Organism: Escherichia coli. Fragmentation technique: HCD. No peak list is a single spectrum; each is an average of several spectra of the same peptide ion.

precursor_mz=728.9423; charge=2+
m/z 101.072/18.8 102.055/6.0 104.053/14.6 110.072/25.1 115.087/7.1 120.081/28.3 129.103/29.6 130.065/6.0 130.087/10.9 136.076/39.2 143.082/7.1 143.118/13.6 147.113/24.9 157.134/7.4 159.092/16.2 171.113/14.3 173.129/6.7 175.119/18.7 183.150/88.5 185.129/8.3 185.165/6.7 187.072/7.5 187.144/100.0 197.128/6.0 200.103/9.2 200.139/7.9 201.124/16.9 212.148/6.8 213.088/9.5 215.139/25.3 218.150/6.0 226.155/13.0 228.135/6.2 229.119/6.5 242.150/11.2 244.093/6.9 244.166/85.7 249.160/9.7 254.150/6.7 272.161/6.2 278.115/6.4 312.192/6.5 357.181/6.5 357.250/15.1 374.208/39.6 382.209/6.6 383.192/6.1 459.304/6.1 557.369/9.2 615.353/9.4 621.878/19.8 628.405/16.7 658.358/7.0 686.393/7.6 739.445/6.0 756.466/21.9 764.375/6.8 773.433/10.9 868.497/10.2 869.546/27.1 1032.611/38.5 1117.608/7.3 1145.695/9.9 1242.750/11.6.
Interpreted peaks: y1 +K (147.113) | y2 +P (244.166) | y3 +L (357.250) | y5 +SL (557.369) | y6 +A (628.405) | y7 +Q (756.466) | y8 +L (869.546) | y9 +Y (1032.611) | y10 +L (1145.695) | y11 +P (1242.750) | y11 2+ (621.878) | b2 +TL (215.139) | b3 +P (312.192) | y1-H2O (129.103) | y1-NH3 (130.087) | y2-H2O (226.155) | b2-H2O (197.128) | a2 (187.144) | internal-SL-CO (173.129) | internal-QA (200.103) | internal-SL (201.124) | internal-LQ (242.150) | internal-ASL-H2O (254.150) | internal-ASL (272.161) | internal-PLY (374.208) | internal-PLYLQ (615.353) | internal-PLYLQA (686.393) | immonium Q (101.072) | immonium Y (136.076)
Shortlist:
1. TLPLYLQASLLPK: 99%
Modifications: none; Share of listed intensity explained: 61%; Cleavages seen: 10 of 12; Protein: Uncharacterized protein YphG (yphG, P76585); Location: 695-707; Species: Escherichia coli